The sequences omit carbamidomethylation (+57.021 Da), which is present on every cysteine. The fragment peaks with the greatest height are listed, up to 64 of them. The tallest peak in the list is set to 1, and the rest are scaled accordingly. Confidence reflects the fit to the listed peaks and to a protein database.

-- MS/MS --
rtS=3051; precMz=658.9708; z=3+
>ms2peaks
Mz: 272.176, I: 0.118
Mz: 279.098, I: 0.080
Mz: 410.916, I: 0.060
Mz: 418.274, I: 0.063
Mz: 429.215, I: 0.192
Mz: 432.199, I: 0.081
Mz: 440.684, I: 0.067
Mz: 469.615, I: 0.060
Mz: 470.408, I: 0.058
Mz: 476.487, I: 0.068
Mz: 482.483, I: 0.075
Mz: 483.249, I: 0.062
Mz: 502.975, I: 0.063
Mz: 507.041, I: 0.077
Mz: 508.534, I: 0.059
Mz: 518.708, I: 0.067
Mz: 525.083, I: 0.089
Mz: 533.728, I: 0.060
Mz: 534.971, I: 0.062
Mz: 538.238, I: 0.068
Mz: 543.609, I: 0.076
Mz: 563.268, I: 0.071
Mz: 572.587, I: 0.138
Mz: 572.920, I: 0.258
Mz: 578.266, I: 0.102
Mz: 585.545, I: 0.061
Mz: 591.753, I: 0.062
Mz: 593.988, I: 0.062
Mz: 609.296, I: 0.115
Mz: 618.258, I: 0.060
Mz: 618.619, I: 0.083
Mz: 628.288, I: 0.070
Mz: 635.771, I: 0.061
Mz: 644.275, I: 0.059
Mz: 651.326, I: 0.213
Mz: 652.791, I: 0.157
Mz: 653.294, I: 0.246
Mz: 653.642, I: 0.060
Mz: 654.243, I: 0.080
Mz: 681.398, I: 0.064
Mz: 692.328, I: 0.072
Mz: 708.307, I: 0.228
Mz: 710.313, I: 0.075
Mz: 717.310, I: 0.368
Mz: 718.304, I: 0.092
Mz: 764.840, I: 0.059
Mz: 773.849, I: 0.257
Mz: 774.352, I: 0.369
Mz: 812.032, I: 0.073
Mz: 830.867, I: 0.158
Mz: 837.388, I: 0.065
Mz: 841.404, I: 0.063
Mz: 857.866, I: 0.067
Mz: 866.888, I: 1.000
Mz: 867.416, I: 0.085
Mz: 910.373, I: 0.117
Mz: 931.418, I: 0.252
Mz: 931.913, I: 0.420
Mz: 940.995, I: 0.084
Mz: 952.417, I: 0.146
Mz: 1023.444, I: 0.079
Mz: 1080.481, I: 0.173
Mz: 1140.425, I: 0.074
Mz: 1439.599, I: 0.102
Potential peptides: {"IEWLESHQDADIEDFK": "99%"}
Monoisotopic mass: 1973.9007 Da | Error: -5.1 ppm | Intensity explained: 54% | Bond coverage: 10 of 15 | Protein: Endoplasmic reticulum chaperone BiP (HSPA5, P11021) | Position in protein: 602-617 | Organism: Homo sapiens | Observed mass: 1973.891 Da | Residues whose order the peaks leave open: S6-H7, A10-D11, E13-K16
Marked peaks: 429.215 -> b(3)+; 538.238 -> y(4)+; 578.266 -> y(14)+++; 644.275 -> y(11)-NH3++; 651.326 -> y(5)+; 652.791 -> y(11)++; 653.294 -> precursor-NH3+++; 708.307 -> y(12)-H2O++; 717.310 -> y(12)++; 764.840 -> y(13)-H2O++; 773.849 -> y(13)++; 774.352 -> y(13)++ isotope; 837.388 -> y(7)+; 866.888 -> y(14)++; 931.418 -> y(15)++; 931.913 -> y(15)++ isotope; 952.417 -> y(8)+; 1080.481 -> y(9)+

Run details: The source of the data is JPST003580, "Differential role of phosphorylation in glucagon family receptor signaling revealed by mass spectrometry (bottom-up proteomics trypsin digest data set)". The sample originates from Homo sapiens. The sample: strain: FreeStyle 293-F; material: cells; treatment: vehicle (DMSO); time: 10 min. Enzymatic digestion was performed using trypsin.